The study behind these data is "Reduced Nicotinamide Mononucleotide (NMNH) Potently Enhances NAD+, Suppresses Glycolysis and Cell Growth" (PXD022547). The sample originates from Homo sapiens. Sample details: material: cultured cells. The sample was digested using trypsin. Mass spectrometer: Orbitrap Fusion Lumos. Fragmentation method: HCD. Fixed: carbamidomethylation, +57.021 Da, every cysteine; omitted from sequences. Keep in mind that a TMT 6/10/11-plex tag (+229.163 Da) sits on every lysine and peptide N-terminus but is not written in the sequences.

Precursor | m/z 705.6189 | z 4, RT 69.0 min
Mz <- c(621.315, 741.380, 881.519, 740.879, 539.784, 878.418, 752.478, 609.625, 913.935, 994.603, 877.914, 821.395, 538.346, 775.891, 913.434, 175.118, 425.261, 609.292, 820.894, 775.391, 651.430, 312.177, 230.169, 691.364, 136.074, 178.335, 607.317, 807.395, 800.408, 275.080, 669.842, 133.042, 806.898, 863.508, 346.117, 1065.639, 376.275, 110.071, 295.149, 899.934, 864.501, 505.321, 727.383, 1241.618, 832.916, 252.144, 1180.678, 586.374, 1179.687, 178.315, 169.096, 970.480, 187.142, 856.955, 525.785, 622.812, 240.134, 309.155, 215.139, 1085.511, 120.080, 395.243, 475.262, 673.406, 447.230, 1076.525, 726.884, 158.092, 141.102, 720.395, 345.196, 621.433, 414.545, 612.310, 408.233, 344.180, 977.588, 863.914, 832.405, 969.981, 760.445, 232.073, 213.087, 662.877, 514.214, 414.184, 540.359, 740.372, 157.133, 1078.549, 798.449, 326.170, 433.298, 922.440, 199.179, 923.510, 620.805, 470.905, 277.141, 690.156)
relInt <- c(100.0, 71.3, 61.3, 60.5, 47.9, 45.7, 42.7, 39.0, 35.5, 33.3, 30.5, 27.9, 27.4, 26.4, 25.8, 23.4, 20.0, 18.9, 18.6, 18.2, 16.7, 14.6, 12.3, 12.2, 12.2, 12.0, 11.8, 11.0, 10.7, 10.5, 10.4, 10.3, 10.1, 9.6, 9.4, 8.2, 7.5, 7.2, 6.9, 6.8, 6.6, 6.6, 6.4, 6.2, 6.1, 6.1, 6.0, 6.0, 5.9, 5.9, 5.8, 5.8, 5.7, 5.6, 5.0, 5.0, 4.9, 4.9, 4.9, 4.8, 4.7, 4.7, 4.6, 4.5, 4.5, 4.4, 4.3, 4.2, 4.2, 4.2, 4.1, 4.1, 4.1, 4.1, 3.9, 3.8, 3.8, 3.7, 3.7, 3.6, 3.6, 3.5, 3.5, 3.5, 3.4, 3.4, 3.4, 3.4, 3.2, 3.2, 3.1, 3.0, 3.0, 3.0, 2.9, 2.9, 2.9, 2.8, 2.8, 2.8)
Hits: {"DSKCEYPAACNALETLLIHR": "99%"}
Modified residues: only the fixed ones; Chemical formula: C116[13C]8H201N31[15N]2O37S2; Theoretical neutral mass: 2818.4512 Da; Bond coverage: 17 of 19; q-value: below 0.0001; From protein: Delta-1-pyrroline-5-carboxylate synthase (ALDH18A1, P54886); Protein positions: 603-622; Taxon: Homo sapiens; Stretches of unproven order: S2-K3
Explained peaks:
y1: 175.118
y2: 312.177
y3: 425.261
y4: 538.346
y5: 651.430
y6: 752.478
y7: 881.519
y8: 994.603
y9: 1065.639
y10: 1179.687
b1: 345.196
b3++: 395.243
b4++: 475.262
b5++: 539.784
b6: 1241.618
b6++: 621.315
b7++: 669.842
b9++: 740.879
b10++: 820.894
b11++: 877.914
b12++: 913.434
b13++: 969.981
y1-NH3: 158.092
y2-NH3: 295.149
y3-NH3: 408.233
y7-H2O: 863.508
y7-NH3: 864.501
b6-H2O++: 612.310
internal PA-CO: 141.102
internal PA: 169.096
internal TL-CO: 187.142
internal TL: 215.139
internal AC: 232.073
internal PAA: 240.134
internal CN: 275.080
internal LET-H2O: 326.170
internal LET: 344.180
internal ACN: 346.117
Imm-H: 110.071
Imm-C(cam): 133.042
Imm-Y: 136.074
cleaved tag: 230.169
b9++ M+1: 741.380
b10++ M+1: 821.395
b11++ M+1: 878.418
b12++ M+1: 913.935
b13++ M+1: 970.480